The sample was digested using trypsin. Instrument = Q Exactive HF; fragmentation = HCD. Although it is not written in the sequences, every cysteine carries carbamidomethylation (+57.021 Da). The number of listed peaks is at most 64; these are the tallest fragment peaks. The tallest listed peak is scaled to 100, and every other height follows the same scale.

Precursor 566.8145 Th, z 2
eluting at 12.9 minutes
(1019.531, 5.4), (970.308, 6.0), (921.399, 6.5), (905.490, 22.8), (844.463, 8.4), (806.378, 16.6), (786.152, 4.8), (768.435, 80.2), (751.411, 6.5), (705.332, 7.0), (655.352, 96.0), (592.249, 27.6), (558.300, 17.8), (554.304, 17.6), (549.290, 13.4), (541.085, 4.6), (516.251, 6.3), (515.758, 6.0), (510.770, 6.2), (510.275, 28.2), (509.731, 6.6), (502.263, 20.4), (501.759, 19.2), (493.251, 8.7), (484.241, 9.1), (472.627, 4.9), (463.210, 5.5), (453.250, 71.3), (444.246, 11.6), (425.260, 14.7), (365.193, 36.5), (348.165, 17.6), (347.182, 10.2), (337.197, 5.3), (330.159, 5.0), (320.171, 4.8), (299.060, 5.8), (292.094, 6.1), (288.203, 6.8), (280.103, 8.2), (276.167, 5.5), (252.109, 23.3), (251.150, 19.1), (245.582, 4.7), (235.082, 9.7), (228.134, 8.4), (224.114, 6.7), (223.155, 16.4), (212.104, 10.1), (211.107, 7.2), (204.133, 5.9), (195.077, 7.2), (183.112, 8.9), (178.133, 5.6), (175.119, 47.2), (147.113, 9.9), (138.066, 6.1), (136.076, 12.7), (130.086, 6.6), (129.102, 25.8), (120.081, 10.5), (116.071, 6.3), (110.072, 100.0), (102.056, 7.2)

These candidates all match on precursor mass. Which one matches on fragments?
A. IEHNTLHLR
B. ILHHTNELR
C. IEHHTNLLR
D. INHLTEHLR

INHLTEHLR, labeled D. Matched ions (b and y): 5 for A, 5 for B, 4 for C and 12 for D.

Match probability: 0.99
Marked peaks: {"immonium E": 102.056, "immonium H": 110.072, "y1": 175.119, "b2-NH3": 211.107, "int. HL-CO": 223.155, "int. NH-CO": 224.114, "b2": 228.134, "int. HL": 251.150, "int. NH": 252.109, "y2": 288.203, "a3": 337.197, "b3-H2O": 347.182, "b3-NH3": 348.165, "b3": 365.193, "y3": 425.260, "y7-H2O++": 444.246, "y7++": 453.250, "y8-NH3++": 501.759, "y8-NH3++ 13C": 502.263, "y8++": 510.275, "y4": 554.304, "prec-NH3++": 558.300, "y5": 655.352, "y6-NH3": 751.411, "y6": 768.435, "y7": 905.490, "y8": 1019.531}